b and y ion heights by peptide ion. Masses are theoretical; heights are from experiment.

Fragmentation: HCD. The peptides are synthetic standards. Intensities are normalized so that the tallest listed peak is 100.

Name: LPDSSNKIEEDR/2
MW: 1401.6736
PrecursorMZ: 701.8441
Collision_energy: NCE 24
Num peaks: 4
175.119 14 y1
539.262 14 y9(2+)
596.776 29 y10(2+)
645.302 100 y11(2+)

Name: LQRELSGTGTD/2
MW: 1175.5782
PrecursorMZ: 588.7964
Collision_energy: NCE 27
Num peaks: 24
134.045 16 y1
235.092 79 y2
242.150 22 b2
292.114 36 y3
392.719 3 b7(2+)
393.162 15 y4
398.251 15 b3
443.243 16 b8(2+)
450.183 21 y5
471.754 33 b9(2+)
522.278 63 b10(2+)
527.294 18 b4
532.254 3 y10(2+)
537.215 29 y6
640.378 77 b5
650.299 5 y7
727.410 56 b6
779.342 4 y8
784.431 41 b7
885.479 100 b8
935.443 33 y9
942.500 88 b9
1043.548 9 b10
1063.501 5 y10

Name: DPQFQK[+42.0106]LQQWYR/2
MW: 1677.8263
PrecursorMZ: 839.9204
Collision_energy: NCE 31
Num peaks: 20
175.119 23 y1
213.087 13 b2
338.182 29 y2
341.146 49 b3
488.214 26 b4
524.262 39 y3
616.273 17 b5
652.320 49 y4
669.851 3 y9(2+)
780.379 70 y5
782.407 17 y11(2+)
786.378 24 b6
893.463 84 y6
899.462 11 b7
1027.521 4 b8
1063.568 89 y7
1155.579 1 b9
1191.627 100 y8
1338.695 92 y9
1466.754 16 y10

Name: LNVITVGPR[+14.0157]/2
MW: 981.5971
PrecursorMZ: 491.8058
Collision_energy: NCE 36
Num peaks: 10
189.135 5 y1
228.134 100 b2
286.187 4 y2
327.203 22 b3
343.209 19 y3
442.277 17 y4
543.325 79 y5
656.409 63 y6
755.477 31 y7
869.520 9 y8

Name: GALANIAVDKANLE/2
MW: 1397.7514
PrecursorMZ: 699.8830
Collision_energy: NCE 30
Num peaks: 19
148.060 9 y1
242.150 55 b3
261.145 21 y2
313.187 18 b4
375.187 3 y3
427.230 15 b5
446.225 4 y4
540.314 21 b6
574.320 9 y5
611.351 4 b7
689.346 27 y6
710.420 3 b8
788.415 33 y7
859.452 100 y8
972.536 20 y9
1024.579 5 b11
1086.579 29 y10
1138.621 14 b12
1157.616 8 y11

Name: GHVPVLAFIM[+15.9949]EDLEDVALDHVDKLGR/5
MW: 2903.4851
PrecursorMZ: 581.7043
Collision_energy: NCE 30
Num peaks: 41
175.119 4 y1
195.088 17 b2
232.140 6 y2
294.156 39 b3
302.184 3 b6(2+)
337.703 9 b7(2+)
345.224 5 y3
375.212 5 y10(3+)
391.209 6 b4
411.237 7 b8(2+)
412.741 26 y7(2+)
446.577 1 y12(3+)
467.779 2 b9(2+)
470.254 19 y8(2+)
473.319 16 y4
490.277 37 b5
526.796 35 y9(2+)
541.297 3 b10(2+)
562.315 100 y10(2+)
588.346 16 y5
603.361 28 b6
611.849 33 y11(2+)
657.654 11 y17(3+)
663.332 5 b12(2+)
669.362 65 y12(2+)
674.398 53 b7
687.415 12 y6
695.349 12 y18(3+)
733.884 37 y13(2+)
790.426 17 y14(2+)
821.467 33 b8
824.474 14 y7
847.939 19 y15(2+)
912.460 21 y16(2+)
934.551 10 b9
939.501 10 y8
985.978 12 y17(2+)
1052.585 5 y9
1081.586 1 b10
1123.622 6 y10
1325.656 3 b12

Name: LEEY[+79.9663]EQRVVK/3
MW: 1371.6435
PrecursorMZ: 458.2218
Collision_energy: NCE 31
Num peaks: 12
147.113 95 y1
243.134 37 b2
246.181 31 y2
315.208 7 y5(2+)
345.250 4 y3
501.244 53 y7(2+)
501.351 15 y4
565.766 100 y8(2+)
629.409 22 y5
630.287 68 y9(2+)
758.452 16 y6
1001.482 24 y7

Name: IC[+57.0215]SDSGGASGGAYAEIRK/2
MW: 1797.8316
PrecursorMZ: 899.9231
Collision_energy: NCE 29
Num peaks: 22
274.122 64 b2
303.214 16 y2
416.298 29 y3
476.181 20 b4
545.341 27 y4
616.378 21 y5
662.336 19 y14(2+)
719.850 8 y15(2+)
748.293 7 b8
763.366 49 y16(2+)
779.441 29 y6
843.381 95 y17(2+)
850.478 9 y7
907.500 17 y8
964.521 57 y9
1051.553 100 y10
1122.590 32 y11
1179.612 33 y12
1236.633 57 y13
1323.665 51 y14
1438.692 22 y15
1525.724 82 y16

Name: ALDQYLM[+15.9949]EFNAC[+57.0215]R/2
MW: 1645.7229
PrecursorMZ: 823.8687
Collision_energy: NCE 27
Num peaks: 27
175.119 17 y1
185.128 45 b2
300.155 29 b3
335.150 34 y2
406.187 37 y3
428.214 34 b4
472.192 5 y7(2+)
520.230 72 y4
528.734 5 y8(2+)
591.277 43 b5
610.265 11 y9(2+)
667.298 57 y5
674.295 12 y10(2+)
704.361 15 b6
731.808 9 y11(2+)
788.350 4 y12(2+)
796.341 69 y6
851.397 7 b7
943.376 100 y7
980.439 6 b8
1056.460 97 y8
1127.508 4 b9
1219.523 55 y9
1241.551 2 b10
1312.588 4 b11
1347.582 8 y10
1462.609 15 y11

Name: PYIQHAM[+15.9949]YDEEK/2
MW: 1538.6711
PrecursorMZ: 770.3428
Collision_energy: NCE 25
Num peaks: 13
261.123 100 b2
276.155 25 y2
374.207 50 b3
502.266 50 b4
639.325 50 b5
640.285 75 y10(2+)
697.290 25 b11(2+)
721.816 50 y11(2+)
901.361 50 y7
1038.420 75 y8
1166.478 50 y9
1264.530 25 b10
1279.562 25 y10

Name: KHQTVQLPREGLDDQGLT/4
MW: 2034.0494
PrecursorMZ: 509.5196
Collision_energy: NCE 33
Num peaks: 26
120.066 100 y1
233.150 6 y2
248.137 2 b4(2+)
266.161 14 b2
297.672 7 b5(2+)
361.701 19 b6(2+)
394.220 5 b3
418.243 19 b7(2+)
425.570 2 b11(3+)
495.267 5 b4
501.607 7 b13(3+)
539.950 23 b14(3+)
544.820 1 b9(2+)
582.636 1 b15(3+)
594.336 6 b5
601.643 7 b16(3+)
609.341 2 b10(2+)
637.852 6 b11(2+)
639.338 1 b17(3+)
694.394 10 b12(2+)
722.394 7 b6
751.907 18 b13(2+)
809.421 27 b14(2+)
835.478 4 b7
873.450 2 b15(2+)
901.961 25 b16(2+)